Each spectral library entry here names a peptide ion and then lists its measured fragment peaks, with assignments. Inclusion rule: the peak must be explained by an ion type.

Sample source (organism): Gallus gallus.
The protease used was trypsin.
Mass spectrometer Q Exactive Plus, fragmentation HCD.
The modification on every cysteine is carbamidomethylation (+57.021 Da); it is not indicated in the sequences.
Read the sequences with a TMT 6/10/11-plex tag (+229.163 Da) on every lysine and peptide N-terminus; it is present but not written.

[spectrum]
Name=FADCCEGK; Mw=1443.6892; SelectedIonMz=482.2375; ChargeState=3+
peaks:
120.08/2 [immonium F],
133.04/48 [immonium C(cam)],
217.15/2 [y2 2+],
230.17/35 [tag ion],
262.09/2 [int(CE-CO)],
272.67/2 [y3-H2O 2+],
290.08/4 [int(CE)],
349.24/4 [a1],
352.68/1 [y4-H2O 2+],
376.28/24 [y1],
377.24/22 [b1],
420.28/4 [a2],
433.30/100 [y2],
448.27/44 [b2],
544.33/21 [y3-H2O],
562.34/35 [y3],
563.30/77 [b3],
695.34/14 [a4],
704.35/1 [y4-H2O],
722.37/6 [y4],
723.33/16 [b4],
855.37/6 [a5],
883.37/2 [b5]
ID confidence: near certain

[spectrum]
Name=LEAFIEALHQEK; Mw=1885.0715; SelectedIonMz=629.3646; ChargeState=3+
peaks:
102.06/11 [immonium E],
110.07/100 [immonium H],
120.08/13 [immonium F],
223.16/4 [int(LH-CO)],
230.17/28 [tag ion],
243.13/4 [int(IE)],
251.15/6 [int(LH)],
266.12/10 [int(HQ)],
308.18/4 [y3-H2O 2+],
343.25/5 [b1],
376.28/37 [y1],
385.72/51 [y4 2+],
472.30/10 [b2],
487.30/6 [y2-H2O],
505.32/46 [y2],
543.34/20 [b3],
615.37/6 [y3-H2O],
616.35/16 [y3-NH3],
623.36/4 [parent-H2O 3+],
623.69/6 [parent-NH3 3+],
633.38/60 [y3],
690.40/57 [b4],
770.43/31 [y4],
803.48/35 [b5],
883.51/6 [y5],
932.53/48 [b6],
954.56/6 [y6],
975.56/3 [a7],
1003.56/47 [b7],
1083.59/5 [y7],
1116.65/22 [b8]
ID confidence: near certain

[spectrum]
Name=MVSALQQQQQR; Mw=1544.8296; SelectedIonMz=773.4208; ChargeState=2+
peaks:
101.07/12 [immonium Q],
112.09/4 [immonium R-NH3],
158.09/8 [y1-NH3],
175.12/30 [y1],
230.17/100 [tag ion],
242.15/3 [int(LQ)],
257.12/10 [int(QQ)],
286.15/10 [y2-NH3],
303.18/5 [y2],
333.21/29 [a1],
361.21/69 [b1],
385.18/5 [int(QQQ)],
414.21/6 [y3-NH3],
431.24/6 [y3],
432.28/12 [a2],
460.28/34 [b2],
547.31/24 [b3],
559.30/5 [y4],
590.36/7 [a4],
600.34/5 [b4-H2O],
618.35/33 [b4],
687.35/14 [y5],
703.44/6 [a5],
731.43/40 [b5],
764.42/17 [parent-H2O 2+],
764.91/28 [parent-NH3 2+],
798.38/5 [y6-NH3],
815.41/14 [y6],
859.49/31 [b6],
928.50/14 [y7],
970.52/4 [b7-NH3],
987.55/14 [b7],
999.54/15 [y8],
1086.56/53 [y9],
1185.63/57 [y10],
1243.67/6 [b9],
1371.72/12 [b10]
ID confidence: near certain

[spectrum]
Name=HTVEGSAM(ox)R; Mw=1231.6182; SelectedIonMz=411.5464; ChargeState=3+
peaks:
110.07/61 [immonium H],
112.09/13 [immonium R-NH3],
175.12/65 [y1],
184.12/14 [b1 2+],
225.64/21 [b2-H2O 2+],
230.17/100 [tag ion],
234.64/25 [b2 2+],
339.23/24 [a1],
367.23/99 [b1],
450.26/24 [b2-H2O],
468.28/39 [b2],
473.24/47 [y5-CH4SO],
537.24/11 [y5],
602.29/49 [y6-CH4SO]
ID confidence: very likely

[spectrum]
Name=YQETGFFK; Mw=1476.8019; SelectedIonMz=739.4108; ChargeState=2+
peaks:
102.06/2 [immonium E],
120.08/6 [immonium F],
136.08/3 [immonium Y],
230.17/100 [tag ion],
365.24/12 [a1],
376.27/31 [y1],
393.23/21 [b1],
493.30/3 [a2],
521.29/14 [b2],
523.34/14 [y2],
622.34/7 [a3],
650.33/18 [b3],
670.41/4 [y3],
727.43/12 [y4],
730.39/4 [parent-H2O 2+],
730.90/8 [parent-NH3 2+],
751.38/8 [b4],
808.41/13 [b5],
828.48/14 [y5],
955.47/9 [b6],
957.52/9 [y6],
1068.56/4 [y7-NH3],
1085.58/11 [y7],
1102.54/6 [b7]
ID confidence: near certain

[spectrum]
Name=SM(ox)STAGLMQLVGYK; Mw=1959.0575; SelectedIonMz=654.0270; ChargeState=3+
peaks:
101.07/15 [immonium Q],
104.05/47 [immonium M],
230.17/21 [tag ion],
260.11/21 [int(MQ)],
373.19/4 [int(LMQ)],
376.27/40 [y1],
430.21/3 [int(GLMQ)],
464.24/4 [b2],
539.34/29 [y2],
596.36/100 [y3],
695.43/54 [y4],
723.35/8 [b5],
780.37/70 [b6],
808.51/9 [y5],
829.46/16 [b7-CH4SO],
893.46/81 [b7],
936.57/4 [y6],
960.50/5 [b8-CH4SO],
1024.50/19 [b8],
1088.55/7 [b9-CH4SO],
1152.56/15 [b9]
ID confidence: near certain